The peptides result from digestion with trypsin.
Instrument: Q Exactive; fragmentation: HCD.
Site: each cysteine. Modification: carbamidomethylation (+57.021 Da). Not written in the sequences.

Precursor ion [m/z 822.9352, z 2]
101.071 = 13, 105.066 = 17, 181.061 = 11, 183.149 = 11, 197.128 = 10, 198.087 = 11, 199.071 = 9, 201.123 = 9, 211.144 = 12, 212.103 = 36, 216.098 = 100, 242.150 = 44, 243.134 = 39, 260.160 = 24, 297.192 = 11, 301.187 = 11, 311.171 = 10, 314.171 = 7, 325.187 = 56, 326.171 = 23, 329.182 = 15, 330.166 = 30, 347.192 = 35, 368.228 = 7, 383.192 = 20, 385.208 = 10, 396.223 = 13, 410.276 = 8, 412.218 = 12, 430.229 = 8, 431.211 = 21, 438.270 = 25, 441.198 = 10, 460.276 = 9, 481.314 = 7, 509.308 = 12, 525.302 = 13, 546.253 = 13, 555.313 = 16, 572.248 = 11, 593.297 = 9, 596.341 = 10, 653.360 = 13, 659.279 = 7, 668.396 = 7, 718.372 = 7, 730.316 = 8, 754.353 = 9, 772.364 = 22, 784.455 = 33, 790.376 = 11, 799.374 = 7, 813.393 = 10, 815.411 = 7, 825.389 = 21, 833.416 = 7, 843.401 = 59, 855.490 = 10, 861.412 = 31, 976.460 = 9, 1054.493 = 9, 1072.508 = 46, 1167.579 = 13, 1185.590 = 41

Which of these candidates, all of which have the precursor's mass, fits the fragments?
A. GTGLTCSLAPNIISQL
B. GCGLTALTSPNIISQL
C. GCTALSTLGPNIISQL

Candidate A, GTGLTCSLAPNIISQL.

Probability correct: 99%
Ion assignments: imm. Q (101.071), b3-H2O (198.087), internal-SL (201.123), internal-PN (212.103), b3 (216.098), y2-H2O (242.150), y2-NH3 (243.134), y2 (260.160), a4 (301.187), b4-H2O (311.171), internal-PNI (325.187), b4 (329.182), y3-NH3 (330.166), y3 (347.192), internal-LAPN (396.223), b5-H2O (412.218), b5 (430.229), internal-PNII (438.270), y4 (460.276), internal-PNIIS (525.302), b6-H2O (572.248), internal-PNIISQ (653.360), b7-H2O (659.279), b8-H2O (772.364), y7 (784.455), b8 (790.376), a9 (833.416), b9-H2O (843.401), y8 (855.490), b9 (861.412), b11-H2O (1054.493), b11 (1072.508), b12-H2O (1167.579), b12 (1185.590)